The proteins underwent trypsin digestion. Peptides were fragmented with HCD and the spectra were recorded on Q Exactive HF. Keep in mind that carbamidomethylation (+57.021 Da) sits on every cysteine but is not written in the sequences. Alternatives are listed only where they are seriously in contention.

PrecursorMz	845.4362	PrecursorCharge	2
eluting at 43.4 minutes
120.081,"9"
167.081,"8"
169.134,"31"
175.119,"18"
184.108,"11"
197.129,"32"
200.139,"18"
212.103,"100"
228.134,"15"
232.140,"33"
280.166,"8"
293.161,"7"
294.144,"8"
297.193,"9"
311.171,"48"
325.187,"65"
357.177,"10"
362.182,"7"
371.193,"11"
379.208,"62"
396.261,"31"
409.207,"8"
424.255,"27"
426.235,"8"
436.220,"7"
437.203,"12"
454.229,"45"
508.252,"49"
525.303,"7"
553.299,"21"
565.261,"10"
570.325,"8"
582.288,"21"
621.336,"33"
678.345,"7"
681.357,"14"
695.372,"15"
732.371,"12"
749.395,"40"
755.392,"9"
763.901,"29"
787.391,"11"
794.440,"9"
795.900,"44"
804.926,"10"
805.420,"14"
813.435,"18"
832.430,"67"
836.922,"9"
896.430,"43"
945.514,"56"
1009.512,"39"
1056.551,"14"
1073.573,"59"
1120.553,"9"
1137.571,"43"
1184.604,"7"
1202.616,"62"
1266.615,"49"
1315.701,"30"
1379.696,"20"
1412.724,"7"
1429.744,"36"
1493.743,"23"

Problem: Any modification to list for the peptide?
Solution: Modified: yes (oxidation on M8).

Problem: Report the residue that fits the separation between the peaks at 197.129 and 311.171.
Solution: Measured gap 114.042 versus residue mass 114.043: a match to asparagine (N).

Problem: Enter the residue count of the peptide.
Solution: The peptide is 14 residues long.

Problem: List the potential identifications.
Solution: VPNLEQLM[Oxidation]QLEFGR (confidence 99%)

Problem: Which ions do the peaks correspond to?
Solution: imm. F at 120.08, a2 at 169.13, y1 at 175.12, internal PN-28 at 184.11, b2 at 197.13, internal NL-28 at 200.14, internal PN at 212.10, internal NL at 228.13, y2 at 232.14, b3-18 at 293.16, b3-17 at 294.14, b3 at 311.17, internal PNL at 325.19, internal NLE at 357.18, y3-17 at 362.18, internal LEQ at 371.19, y3 at 379.21, a4 at 396.26, b4 at 424.26, internal PNLE at 454.23, y4 at 508.25, a5 at 525.30, b5 at 553.30, internal PNLEQ at 582.29, y5 at 621.34, b6 at 681.36, internal PNLEQL at 695.37, y6-17 at 732.37, y6 at 749.40, y13-64^2 at 763.90, y13-17^2 at 787.39, b7 at 794.44, y13^2 at 795.90, parent-64^2 at 813.44, y7-64 at 832.43, parent-17^2 at 836.92, y7 at 896.43, y8-64 at 945.51, y8 at 1009.51, y9-64 at 1073.57, y9-17 at 1120.55, y9 at 1137.57, y10-64 at 1202.62, y10 at 1266.62, y11-64 at 1315.70, y11 at 1379.70, y12-64 at 1429.74, y12 at 1493.74

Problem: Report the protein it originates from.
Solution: Collagen alpha-3(VI) chain (COL6A3, A0A8D0XST9), residues 1984 to 1997 (not unique: other genes encoding it, 96).